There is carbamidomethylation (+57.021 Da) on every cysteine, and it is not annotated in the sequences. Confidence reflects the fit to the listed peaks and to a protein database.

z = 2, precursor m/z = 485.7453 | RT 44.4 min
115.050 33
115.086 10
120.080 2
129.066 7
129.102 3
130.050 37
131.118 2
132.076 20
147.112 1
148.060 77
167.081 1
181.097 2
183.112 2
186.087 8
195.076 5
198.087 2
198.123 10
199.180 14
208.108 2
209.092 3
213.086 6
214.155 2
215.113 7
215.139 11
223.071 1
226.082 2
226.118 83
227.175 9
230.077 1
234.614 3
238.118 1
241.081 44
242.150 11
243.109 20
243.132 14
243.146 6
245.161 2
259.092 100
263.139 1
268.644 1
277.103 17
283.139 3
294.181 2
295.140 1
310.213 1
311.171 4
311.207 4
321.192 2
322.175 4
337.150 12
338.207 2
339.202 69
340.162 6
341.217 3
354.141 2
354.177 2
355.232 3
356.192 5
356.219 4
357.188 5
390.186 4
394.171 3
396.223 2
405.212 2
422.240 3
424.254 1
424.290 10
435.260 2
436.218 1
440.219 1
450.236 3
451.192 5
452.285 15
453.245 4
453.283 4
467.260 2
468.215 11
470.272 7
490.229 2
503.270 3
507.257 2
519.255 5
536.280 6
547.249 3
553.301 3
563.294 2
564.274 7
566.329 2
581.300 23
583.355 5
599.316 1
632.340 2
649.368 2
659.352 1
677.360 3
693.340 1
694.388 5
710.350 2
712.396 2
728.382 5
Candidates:
1. GGQPQLIEE, almost certain
Calculated mass: 969.4767 Da | Cleavages seen: 7 of 8 | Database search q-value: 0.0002 | Measured neutral mass: 969.476 Da | Residues whose order the peaks leave open: none
Peak labels: [(148.06, "y1 +E"), (277.10, "y2 +E"), (390.19, "y3 +I"), (503.27, "y4 +L"), (728.38, "y6 +PQ"), (115.05, "b2 +GG"), (243.11, "b3 +Q"), (340.16, "b4 +P"), (468.22, "b5 +Q"), (581.30, "b6 +L"), (694.39, "b7 +I"), (130.05, "y1-H2O"), (259.09, "y2-H2O"), (226.08, "b3-NH3"), (451.19, "b5-NH3"), (563.29, "b6-H2O"), (564.27, "b6-NH3"), (677.36, "b7-NH3"), (215.11, "a3"), (186.09, "int(GQ)"), (198.12, "int(QP-CO)"), (199.18, "int(LI-CO)"), (214.16, "int(QL-CO)"), (215.14, "int(IE-CO)"), (226.12, "int(QP)"), (227.18, "int(LI)"), (242.15, "int(QL)"), (243.13, "int(IE)"), (283.14, "int(GQP)"), (338.21, "int(LIE-H2O)"), (339.20, "int(PQL)"), (354.18, "int(QPQ)"), (355.23, "int(QLI)"), (356.22, "int(LIE)"), (452.29, "int(PQLI)"), (467.26, "int(QPQL)")]

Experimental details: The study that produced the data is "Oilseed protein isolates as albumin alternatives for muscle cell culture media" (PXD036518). Sample details: organism: Brassica napus; material: rapeseed protein isolate; extract: alkaline extraction, acid precipitation, soluble at pH 7.2, ultrafiltration 3 kDa. Proteolytic enzyme: trypsin. Instrument used: Orbitrap Exploris 480. Fragmentation used: HCD.